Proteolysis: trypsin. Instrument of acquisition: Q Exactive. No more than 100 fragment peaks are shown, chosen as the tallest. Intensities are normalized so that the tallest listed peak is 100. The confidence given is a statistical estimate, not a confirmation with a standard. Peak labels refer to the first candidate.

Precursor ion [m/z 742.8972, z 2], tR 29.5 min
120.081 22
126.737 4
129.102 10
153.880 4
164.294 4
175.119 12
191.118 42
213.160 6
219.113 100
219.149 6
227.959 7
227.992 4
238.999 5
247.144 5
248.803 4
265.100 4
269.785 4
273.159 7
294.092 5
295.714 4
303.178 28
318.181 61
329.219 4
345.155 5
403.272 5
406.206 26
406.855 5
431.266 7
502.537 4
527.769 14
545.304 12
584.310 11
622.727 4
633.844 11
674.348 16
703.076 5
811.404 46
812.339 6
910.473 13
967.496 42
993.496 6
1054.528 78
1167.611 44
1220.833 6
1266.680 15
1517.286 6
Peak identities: 120.081 = imm. F, 175.119 = y1, 191.118 = a2, 213.160 = VL internal, 219.113 = b2, 219.149 = FV-CO internal, 247.144 = FV internal, 303.178 = y2, 318.181 = b3, 403.272 = a4, 406.206 = y6++, 431.266 = b4, 527.769 = y9++, 545.304 = y4, 584.310 = y10++, 633.844 = y11++, 674.348 = y5, 811.404 = y6, 910.473 = y7, 967.496 = y8, 1054.528 = y9, 1167.611 = y10, 1266.680 = y11
Candidate peptides:
1. AFVLSGVHELEQR | confident, 99%
Modified residues: none
Chemical formula: C66H105N19O20
Calculated mass: 1483.7783 Da
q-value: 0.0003
Precursor neutral mass: 1483.780 Da
Residues the ladder does not order: A1-F2, L10-E11